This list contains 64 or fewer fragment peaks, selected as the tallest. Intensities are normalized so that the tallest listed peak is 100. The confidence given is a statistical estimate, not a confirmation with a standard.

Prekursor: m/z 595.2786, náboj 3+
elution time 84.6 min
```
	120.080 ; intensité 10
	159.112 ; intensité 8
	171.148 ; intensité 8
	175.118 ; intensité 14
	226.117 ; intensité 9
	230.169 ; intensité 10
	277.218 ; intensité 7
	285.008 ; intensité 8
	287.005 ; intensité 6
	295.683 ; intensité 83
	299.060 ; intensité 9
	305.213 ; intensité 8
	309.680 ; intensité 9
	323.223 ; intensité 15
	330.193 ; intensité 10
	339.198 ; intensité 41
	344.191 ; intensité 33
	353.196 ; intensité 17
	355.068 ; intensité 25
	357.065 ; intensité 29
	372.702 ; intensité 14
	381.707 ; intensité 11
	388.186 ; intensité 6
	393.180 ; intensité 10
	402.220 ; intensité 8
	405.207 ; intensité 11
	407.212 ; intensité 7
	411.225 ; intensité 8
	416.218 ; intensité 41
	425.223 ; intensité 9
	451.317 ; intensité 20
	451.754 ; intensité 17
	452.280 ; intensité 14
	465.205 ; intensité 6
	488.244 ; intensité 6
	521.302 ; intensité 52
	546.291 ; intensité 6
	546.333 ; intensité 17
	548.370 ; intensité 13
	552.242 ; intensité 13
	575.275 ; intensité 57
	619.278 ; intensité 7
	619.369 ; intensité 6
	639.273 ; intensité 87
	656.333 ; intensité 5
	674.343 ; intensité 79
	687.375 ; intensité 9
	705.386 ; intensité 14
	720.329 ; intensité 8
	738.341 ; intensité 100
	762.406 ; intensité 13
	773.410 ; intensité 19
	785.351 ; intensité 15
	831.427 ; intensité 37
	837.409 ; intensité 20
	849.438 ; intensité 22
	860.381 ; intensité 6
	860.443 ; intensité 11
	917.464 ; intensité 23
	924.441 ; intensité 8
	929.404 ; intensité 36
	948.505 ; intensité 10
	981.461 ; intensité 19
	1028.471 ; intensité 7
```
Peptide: (+304.21)-FS(+79.97)PSGSVVSM(+15.99)TER, probability 99%
Modifications: a TMTpro tag on the N-terminus, phosphorylation on S2 and oxidation on M10
Molecular formula: C66[13C]7H120N17[15N]2O28PS
Calculated mass: 1782.8184 Da
Precursor mass error: -2.5 ppm
Intensity explained: 55%
Bond coverage: 10 of 12
Neutral mass: 1782.814 Da
Order not shown by the fragments: P3-S4, T11-E12
Ions assigned:
```
	120.080 ; intensité 10 = immonium F
	159.112 ; intensité 8 = unassigned
	171.148 ; intensité 8 = unassigned
	175.118 ; intensité 14 = y1
	226.117 ; intensité 9 = unassigned
	230.169 ; intensité 10 = unassigned
	277.218 ; intensité 7 = unassigned
	285.008 ; intensité 8 = unassigned
	287.005 ; intensité 6 = unassigned
	295.683 ; intensité 83 = unassigned
	299.060 ; intensité 9 = unassigned
	305.213 ; intensité 8 = whole tag
	309.680 ; intensité 9 = unassigned
	323.223 ; intensité 15 = unassigned
	330.193 ; intensité 10 = unassigned
	339.198 ; intensité 41 = unassigned
	344.191 ; intensité 33 = unassigned
	353.196 ; intensité 17 = unassigned
	355.068 ; intensité 25 = unassigned
	357.065 ; intensité 29 = unassigned
	372.702 ; intensité 14 = unassigned
	381.707 ; intensité 11 = unassigned
	388.186 ; intensité 6 = unassigned
	393.180 ; intensité 10 = unassigned
	402.220 ; intensité 8 = unassigned
	405.207 ; intensité 11 = y3
	407.212 ; intensité 7 = unassigned
	411.225 ; intensité 8 = unassigned
	416.218 ; intensité 41 = unassigned
	425.223 ; intensité 9 = unassigned
	451.317 ; intensité 20 = unassigned
	451.754 ; intensité 17 = unassigned
	452.280 ; intensité 14 = b1
	465.205 ; intensité 6 = unassigned
	488.244 ; intensité 6 = y4-CH4SO
	521.302 ; intensité 52 = b2-H3PO4
	546.291 ; intensité 6 = unassigned
	546.333 ; intensité 17 = unassigned
	548.370 ; intensité 13 = unassigned
	552.242 ; intensité 13 = y4
	575.275 ; intensité 57 = y5-CH4SO
	619.278 ; intensité 7 = b2
	619.369 ; intensité 6 = unassigned
	639.273 ; intensité 87 = y5
	656.333 ; intensité 5 = unassigned
	674.343 ; intensité 79 = y6-CH4SO
	687.375 ; intensité 9 = unassigned
	705.386 ; intensité 14 = b4-H3PO4
	720.329 ; intensité 8 = y6-H2O
	738.341 ; intensité 100 = y6
	762.406 ; intensité 13 = b5-H3PO4
	773.410 ; intensité 19 = y7-CH4SO
	785.351 ; intensité 15 = b4-H2O
	831.427 ; intensité 37 = unassigned
	837.409 ; intensité 20 = y7
	849.438 ; intensité 22 = b6-H3PO4
	860.381 ; intensité 6 = b5
	860.443 ; intensité 11 = y8-CH4SO
	917.464 ; intensité 23 = y9-CH4SO
	924.441 ; intensité 8 = y8
	929.404 ; intensité 36 = b6-H2O
	948.505 ; intensité 10 = b7-H3PO4
	981.461 ; intensité 19 = y9
	1028.471 ; intensité 7 = b7-H2O
```

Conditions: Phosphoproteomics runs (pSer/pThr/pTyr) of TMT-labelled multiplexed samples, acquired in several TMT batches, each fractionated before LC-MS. Experimental condition: fraction: 6. Protease for the digest: trypsin. The fragmentation method was HCD.